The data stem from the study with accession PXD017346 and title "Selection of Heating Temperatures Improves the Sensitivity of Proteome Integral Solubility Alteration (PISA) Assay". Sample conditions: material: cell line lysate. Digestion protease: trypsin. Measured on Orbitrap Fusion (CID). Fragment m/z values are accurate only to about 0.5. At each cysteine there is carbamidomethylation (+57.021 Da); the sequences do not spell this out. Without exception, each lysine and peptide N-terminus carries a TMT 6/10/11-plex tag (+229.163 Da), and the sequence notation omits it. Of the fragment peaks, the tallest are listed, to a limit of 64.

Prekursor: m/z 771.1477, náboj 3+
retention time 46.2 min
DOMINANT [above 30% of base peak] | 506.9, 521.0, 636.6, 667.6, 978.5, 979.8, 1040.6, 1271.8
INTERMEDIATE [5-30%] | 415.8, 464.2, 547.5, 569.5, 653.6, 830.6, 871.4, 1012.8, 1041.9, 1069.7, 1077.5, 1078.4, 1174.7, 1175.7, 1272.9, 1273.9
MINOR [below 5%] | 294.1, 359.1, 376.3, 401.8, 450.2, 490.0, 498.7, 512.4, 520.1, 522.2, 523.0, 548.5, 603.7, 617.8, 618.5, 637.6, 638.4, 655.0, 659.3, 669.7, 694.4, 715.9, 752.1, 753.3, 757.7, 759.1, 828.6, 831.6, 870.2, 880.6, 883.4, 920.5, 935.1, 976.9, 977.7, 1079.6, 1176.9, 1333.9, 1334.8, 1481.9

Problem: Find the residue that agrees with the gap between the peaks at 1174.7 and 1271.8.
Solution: The gap comes to 97.1. The residue that fits is proline (P), residue mass 97.1.

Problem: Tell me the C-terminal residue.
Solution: Residue: arginine (R).

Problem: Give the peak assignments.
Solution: 359.1 [b1], 415.8 [b3^2], 464.2 [b4^2], 490.0 [y9^2], 521.0 [b5^2], 569.5 [b6^2], 636.6 [y12^2], 667.6 [b8^2], 715.9 [b9^2], 830.6 [b3], 831.6 [b3 iso1], 978.5 [y9], 1040.6 [b5], 1077.5 [y10], 1174.7 [y11], 1271.8 [y12], 1272.9 [y12 iso1], 1333.9 [b8], 1334.8 [b8 iso1], 1481.9 [y14]

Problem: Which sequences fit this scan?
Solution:
1) ENKPLPPVPIPNLVGIR, probability 0.99